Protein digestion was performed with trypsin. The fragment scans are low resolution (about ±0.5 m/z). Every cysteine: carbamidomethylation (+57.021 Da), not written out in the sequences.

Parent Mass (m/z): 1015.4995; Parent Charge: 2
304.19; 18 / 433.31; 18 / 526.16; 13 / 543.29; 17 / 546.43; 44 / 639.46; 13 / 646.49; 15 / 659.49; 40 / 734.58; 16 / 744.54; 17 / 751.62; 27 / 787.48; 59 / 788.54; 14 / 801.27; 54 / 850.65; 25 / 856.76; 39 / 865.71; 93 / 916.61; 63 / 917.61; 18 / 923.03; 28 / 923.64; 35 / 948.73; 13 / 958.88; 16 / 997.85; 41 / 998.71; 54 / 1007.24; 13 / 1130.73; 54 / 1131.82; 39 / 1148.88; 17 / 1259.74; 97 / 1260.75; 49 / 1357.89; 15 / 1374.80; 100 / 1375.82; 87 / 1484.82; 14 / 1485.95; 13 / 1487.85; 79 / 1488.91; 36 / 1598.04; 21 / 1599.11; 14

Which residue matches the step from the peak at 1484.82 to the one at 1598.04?
The gap amounts to 113.22; the matching residue is leucine or isoleucine (L/I) at residue mass 113.08.

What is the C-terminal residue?
Arginine (R)

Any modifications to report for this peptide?
No, none to report.

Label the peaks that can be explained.
304.19,y_2
433.31,y_3
526.16,b_5-NH3
543.29,b_5
546.43,y_4
639.46,b_6-NH3
659.49,y_5
744.54,y_12 2+
787.48,y_6
788.54,y_6 isotope
801.27,y_13 2+
865.71,y_14 2+
916.61,y_7
917.61,y_7 isotope
923.03,y_15 2+
958.88,y_16 2+
1130.73,y_9
1131.82,y_9 isotope
1259.74,y_10
1260.75,y_10 isotope
1374.80,y_11
1375.82,y_11 isotope
1484.82,b_13
1485.95,b_13 isotope
1487.85,y_12
1488.91,y_12 isotope
1598.04,b_14
1599.11,b_14 isotope

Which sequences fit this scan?
  NADELLDEDVEKLIEER, firm, 99%